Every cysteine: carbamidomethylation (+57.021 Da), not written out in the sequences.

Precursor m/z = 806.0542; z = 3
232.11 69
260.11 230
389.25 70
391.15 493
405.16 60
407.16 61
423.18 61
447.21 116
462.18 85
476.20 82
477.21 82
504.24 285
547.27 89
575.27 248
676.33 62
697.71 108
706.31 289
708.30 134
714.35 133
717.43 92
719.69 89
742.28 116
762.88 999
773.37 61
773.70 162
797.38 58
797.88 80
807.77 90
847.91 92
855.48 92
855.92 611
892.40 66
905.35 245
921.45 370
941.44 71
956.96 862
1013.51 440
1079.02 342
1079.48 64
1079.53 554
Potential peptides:
1. VCMIAMVSPGNSDAEHTLNTLR (confidence 0.90)
Chemical formula: C99H166N30O34S3 | Calculated monoisotopic mass: 2415.1345 Da | Error: +2.6 ppm | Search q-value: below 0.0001 | Stretches of unproven order: V1-C2, V7-S8, G10-H16, T17-N19, T20-R22
Assigned peaks:
ion	m/z
y14++	762.88
y18++	956.96
y16++	855.92
y20++ iso1	1079.53
b3	391.15
y19++	1013.51
y17++	921.45
y20++	1079.02
b6	706.31
b4	504.24
b5	575.27
b2	260.11
y13++	714.35
MIAM internal	447.21
y6	717.43
y20+++	719.69
a5	547.27
CMIA internal	476.20
y15-NH3++	797.88
y3	389.25
a2	232.11
b8	892.40
CMI internal	405.16
y15-H2O++	797.38

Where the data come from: The specimen is from Adineta vaga. Proteolysis: trypsin. The experiment used timsTOF Pro as its mass spectrometer.